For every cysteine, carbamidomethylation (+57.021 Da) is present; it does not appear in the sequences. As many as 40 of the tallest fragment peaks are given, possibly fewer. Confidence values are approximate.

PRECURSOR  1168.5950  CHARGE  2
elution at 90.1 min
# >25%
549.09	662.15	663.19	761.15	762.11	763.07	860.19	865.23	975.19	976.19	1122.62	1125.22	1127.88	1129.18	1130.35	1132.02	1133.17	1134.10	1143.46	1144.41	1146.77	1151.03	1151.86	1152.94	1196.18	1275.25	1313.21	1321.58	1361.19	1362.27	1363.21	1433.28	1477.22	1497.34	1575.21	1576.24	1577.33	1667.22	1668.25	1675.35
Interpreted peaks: 549.09 [y5], 662.15 [y6 +L], 761.15 [y7 +V], 860.19 [y8 +V], 1361.19 [y13], 975.19 [b9], 762.11 [y7 M+1], 1362.27 [y13 M+1]
Proposed peptides: {"VSQELAYLASDADLVVLEGMGR": 0.90}
Elemental formula: C101H166N26O35S
Monoisotopic mass: 2335.1730 Da
Error: +1.1 ppm
Explained intensity: 25%
Measured neutral mass: 2335.175 Da
Residues the ladder does not order: V1-A9, S10-L14, E18-R22

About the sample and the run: Peptides were generated by digestion with trypsin. Fragmentation mode: CID. The fragment scans are low resolution (about ±0.5 m/z).